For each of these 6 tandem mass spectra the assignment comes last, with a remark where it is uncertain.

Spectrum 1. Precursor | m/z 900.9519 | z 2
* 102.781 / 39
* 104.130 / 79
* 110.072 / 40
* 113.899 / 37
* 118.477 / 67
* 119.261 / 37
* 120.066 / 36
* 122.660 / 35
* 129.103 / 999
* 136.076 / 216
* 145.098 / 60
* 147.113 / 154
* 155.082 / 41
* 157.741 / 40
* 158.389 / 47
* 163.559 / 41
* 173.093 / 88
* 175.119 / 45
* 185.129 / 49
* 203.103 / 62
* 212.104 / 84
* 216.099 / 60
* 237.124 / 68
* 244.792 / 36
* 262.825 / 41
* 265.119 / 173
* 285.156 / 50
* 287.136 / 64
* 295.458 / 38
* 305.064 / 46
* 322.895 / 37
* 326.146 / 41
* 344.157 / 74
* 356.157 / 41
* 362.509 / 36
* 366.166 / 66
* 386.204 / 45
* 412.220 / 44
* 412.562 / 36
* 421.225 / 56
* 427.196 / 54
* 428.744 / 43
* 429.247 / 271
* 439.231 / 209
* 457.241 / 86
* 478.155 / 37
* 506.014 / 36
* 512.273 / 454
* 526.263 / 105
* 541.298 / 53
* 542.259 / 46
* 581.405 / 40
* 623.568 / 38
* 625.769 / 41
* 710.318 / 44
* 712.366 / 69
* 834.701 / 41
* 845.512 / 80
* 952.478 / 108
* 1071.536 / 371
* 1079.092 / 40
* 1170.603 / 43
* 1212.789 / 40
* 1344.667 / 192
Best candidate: ATGGGLSSVGGGSSTIKYTT (probable)
Share of listed intensity explained: 51%
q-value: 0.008
Protein match: Keratin, type II cytoskeletal 6B (KRT6B, P04259)
Peptide ends: one end was not made by the enzyme
Peak assignments:
* 120.066 = y1
* 512.273 = y4
* 1071.536 = y11
* 1170.603 = y12
* 1344.667 = y14
* 173.093 = b2
* 287.136 = b4
* 344.157 = b5
* 457.241 = b6
* 203.103 = y2-H2O
* 366.166 = y3-H2O
* 155.082 = b2-H2O
* 212.104 = b3-H2O
* 326.146 = b5-H2O
* 439.231 = b6-H2O
* 526.263 = b7-H2O
* 712.366 = b9-H2O
* 145.098 = a2
* 429.247 = a6
* 216.099 = internal TGG
* 237.124 = internal YT-CO
* 265.119 = internal YT
* 285.156 = internal GGGL
* 136.076 = imm(Y)

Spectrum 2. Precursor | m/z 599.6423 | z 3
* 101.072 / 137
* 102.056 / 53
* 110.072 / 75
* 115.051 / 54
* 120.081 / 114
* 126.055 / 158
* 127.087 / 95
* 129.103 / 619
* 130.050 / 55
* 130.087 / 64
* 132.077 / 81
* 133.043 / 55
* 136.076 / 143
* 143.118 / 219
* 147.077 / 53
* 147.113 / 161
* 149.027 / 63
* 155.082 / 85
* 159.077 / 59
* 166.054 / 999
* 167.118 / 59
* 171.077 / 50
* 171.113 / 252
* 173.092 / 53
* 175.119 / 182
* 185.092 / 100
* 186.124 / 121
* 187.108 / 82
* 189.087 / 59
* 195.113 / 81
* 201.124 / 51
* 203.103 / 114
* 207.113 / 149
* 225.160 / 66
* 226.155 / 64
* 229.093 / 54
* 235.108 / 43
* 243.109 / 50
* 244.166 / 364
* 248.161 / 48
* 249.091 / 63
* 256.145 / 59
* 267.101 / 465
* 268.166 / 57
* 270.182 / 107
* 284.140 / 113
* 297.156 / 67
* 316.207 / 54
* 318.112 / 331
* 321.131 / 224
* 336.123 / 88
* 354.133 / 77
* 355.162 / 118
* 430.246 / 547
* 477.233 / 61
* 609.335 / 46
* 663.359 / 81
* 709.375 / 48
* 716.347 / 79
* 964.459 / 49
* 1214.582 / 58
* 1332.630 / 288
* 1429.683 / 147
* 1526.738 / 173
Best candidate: GLVPPPGPAGEDYSQRR selected as M+1 (probable)
Share of listed intensity explained: 20%
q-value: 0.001
Protein match: RNA/RNP complex-1-interacting phosphatase (Dusp11, Q6NXK5)
Peak assignments:
* 175.119 = y1
* 709.375 = y5
* 1332.630 = y12
* 1429.683 = y13
* 1526.738 = y14
* 171.113 = b2
* 270.182 = b3
* 143.118 = a2
* 101.072 = imm(Q)
* 102.056 = imm(E)
* 136.076 = imm(Y)

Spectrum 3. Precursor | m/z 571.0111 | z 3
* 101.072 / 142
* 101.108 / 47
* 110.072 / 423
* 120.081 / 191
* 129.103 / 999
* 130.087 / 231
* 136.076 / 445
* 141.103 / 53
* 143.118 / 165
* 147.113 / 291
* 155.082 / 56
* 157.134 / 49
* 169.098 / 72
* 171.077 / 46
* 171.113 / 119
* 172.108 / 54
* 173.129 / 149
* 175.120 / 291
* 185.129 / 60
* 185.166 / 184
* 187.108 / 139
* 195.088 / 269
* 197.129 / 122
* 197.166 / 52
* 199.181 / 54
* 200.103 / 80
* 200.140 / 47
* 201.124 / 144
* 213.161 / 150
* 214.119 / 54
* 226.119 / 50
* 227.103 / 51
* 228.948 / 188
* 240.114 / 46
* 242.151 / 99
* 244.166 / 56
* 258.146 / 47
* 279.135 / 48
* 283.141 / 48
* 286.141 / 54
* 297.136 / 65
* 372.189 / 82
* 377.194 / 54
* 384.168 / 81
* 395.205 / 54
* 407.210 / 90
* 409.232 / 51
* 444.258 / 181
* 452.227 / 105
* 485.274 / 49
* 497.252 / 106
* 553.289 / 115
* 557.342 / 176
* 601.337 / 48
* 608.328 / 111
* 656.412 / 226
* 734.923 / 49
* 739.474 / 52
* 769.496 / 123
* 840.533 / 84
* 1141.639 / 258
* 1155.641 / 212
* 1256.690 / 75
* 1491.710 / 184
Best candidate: KLLVTPSLLHAQPHR selected as M+1 (probable)
Share of listed intensity explained: 17%
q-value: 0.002
Protein match: Round spermatid basic protein 1-like (Rsbn1l, D3Z0K6)
Peak assignments:
* 175.120 = y1
* 409.232 = y3
* 608.328 = y5
* 1155.641 = y10
* 1256.690 = y11
* 734.923 = y13²⁺
* 739.474 = b7
* 101.108 = a1
* 101.072 = imm(Q)
* 110.072 = imm(H)

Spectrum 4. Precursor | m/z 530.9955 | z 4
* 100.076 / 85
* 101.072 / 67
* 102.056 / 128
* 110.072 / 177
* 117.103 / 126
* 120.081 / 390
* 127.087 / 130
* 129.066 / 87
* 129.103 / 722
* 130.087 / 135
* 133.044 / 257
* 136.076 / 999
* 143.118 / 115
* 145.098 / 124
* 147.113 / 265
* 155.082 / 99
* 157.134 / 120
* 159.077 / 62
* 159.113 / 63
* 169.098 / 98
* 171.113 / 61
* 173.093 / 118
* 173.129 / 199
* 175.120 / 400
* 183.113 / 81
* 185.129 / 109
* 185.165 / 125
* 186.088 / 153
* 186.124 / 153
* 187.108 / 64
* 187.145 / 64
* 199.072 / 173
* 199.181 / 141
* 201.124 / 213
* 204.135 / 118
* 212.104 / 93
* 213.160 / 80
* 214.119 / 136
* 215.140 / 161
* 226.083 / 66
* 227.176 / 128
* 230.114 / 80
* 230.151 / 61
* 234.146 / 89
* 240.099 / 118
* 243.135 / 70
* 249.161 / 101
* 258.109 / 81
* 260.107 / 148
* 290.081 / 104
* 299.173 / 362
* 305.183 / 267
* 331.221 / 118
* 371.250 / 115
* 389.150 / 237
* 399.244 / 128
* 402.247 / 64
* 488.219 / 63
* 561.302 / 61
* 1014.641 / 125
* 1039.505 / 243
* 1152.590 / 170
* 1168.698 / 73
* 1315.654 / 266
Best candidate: VC[Carbamidomethyl]EVC[Carbamidomethyl]SAYLGLH[Carbamidomethyl]DNDRR (outside chance); else VC[Carbamidomethyl]EVC[Carbamidomethyl]SAYLGLHD[Carbamidomethyl]NDRR (outside chance); else VC[Carbamidomethyl]EVC[Carbamidomethyl]SAYLGLHDND[Carbamidomethyl]RR (outside chance)
Localization is not certain.
Peak assignments under the best match:
* 175.120 = y1
* 331.221 = y2
* 1039.505 = y8
* 1152.590 = y9
* 1315.654 = y10
* 260.107 = b2
* 389.150 = b3
* 488.219 = b4
* 102.056 = imm(E)
* 110.072 = imm(H)
* 133.044 = imm(C(cam))
* 136.076 = imm(Y)

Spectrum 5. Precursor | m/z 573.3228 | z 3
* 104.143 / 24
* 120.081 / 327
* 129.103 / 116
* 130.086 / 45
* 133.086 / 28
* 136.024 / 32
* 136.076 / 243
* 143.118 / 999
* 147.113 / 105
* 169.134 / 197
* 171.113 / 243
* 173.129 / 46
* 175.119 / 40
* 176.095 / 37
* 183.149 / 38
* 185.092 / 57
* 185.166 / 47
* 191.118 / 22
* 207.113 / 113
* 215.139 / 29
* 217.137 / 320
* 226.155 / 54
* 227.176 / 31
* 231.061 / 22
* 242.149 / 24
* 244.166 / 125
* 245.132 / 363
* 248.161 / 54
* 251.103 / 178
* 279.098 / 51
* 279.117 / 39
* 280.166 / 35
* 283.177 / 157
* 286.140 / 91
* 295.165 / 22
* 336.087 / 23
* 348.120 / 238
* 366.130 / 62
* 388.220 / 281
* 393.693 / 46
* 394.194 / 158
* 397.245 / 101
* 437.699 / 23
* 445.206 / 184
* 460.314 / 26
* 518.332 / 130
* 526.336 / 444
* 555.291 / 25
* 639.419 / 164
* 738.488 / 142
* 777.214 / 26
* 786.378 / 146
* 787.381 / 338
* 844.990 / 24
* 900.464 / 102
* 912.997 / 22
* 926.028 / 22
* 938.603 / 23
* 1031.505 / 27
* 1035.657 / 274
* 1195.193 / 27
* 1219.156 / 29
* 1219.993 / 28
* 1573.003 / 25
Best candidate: GIDYSFPSLVLPK[Carbamidomethyl]PK (favoured)
Peak assignments:
* 147.113 = y1
* 244.166 = y2
* 526.336 = y4
* 639.419 = y5
* 738.488 = y6
* 938.603 = y8
* 1035.657 = y9
* 518.332 = y9²⁺
* 171.113 = b2
* 286.140 = b3
* 129.103 = y1-H2O
* 130.086 = y1-NH3
* 226.155 = y2-H2O
* 143.118 = a2
* 185.092 = internal PS
* 251.103 = internal YS
* 279.098 = internal DY
* 283.177 = internal PK[Carbamidomethyl]
* 348.120 = internal DYS-H2O
* 366.130 = internal DYS
* 397.245 = internal PSLV
* 120.081 = imm(F)
* 136.076 = imm(Y)

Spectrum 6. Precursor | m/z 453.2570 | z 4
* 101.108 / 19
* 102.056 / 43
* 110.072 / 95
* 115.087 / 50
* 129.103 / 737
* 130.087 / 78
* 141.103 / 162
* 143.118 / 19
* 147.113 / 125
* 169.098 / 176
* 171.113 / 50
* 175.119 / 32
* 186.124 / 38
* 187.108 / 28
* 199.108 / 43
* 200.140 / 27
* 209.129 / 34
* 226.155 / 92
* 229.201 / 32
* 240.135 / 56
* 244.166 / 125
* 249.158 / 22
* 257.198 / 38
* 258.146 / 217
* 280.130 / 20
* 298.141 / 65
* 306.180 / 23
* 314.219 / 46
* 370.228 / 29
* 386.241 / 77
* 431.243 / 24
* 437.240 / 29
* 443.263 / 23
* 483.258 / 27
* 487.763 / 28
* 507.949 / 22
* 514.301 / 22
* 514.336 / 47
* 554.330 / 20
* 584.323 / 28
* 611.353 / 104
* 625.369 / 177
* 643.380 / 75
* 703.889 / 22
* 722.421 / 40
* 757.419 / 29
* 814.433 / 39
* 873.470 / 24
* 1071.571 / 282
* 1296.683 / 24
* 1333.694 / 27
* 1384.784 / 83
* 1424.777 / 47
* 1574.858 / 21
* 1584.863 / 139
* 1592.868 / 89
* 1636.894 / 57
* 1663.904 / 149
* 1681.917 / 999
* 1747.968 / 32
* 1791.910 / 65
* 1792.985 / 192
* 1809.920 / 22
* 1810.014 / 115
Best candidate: KPAE[Carbamidomethyl]KKPTTEEKKPAA (favoured); else KPAEK[Carbamidomethyl]KPTTEEKKPAA (outside chance)
Localization is not certain.
Peak assignments under the best match:
* 258.146 = y3
* 386.241 = y4
* 514.336 = y5
* 643.380 = y6
* 873.470 = y8
* 437.240 = y8²⁺
* 487.763 = y9²⁺
* 1071.571 = y10
* 443.263 = y12³⁺
* 757.419 = y13²⁺
* 1584.863 = y14
* 1681.917 = y15
* 226.155 = b2
* 483.258 = b4
* 611.353 = b5
* 306.180 = b5²⁺
* 370.228 = b6²⁺
* 584.323 = b10²⁺
* 1296.683 = b11
* 1424.777 = b12
* 240.135 = y3-H2O
* 249.158 = y5-NH3²⁺
* 625.369 = y6-H2O
* 1663.904 = y15-H2O
* 209.129 = b2-NH3
* 722.421 = b6-NH3
* 703.889 = b12-H2O²⁺
* 101.108 = a1
* 1810.014 = parent
* 141.103 = internal PA-CO
* 169.098 = internal PA
* 171.113 = internal PT-CO
* 199.108 = internal PT
* 257.198 = internal KK
* 514.301 = internal AE[Carbamidomethyl]KK
* 102.056 = imm(E)

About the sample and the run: The biological material was derived from Mus musculus. The proteins underwent trypsin digestion. MS used: Q Exactive HF. The software merged each recognised isotope cluster into one peak at charge 1.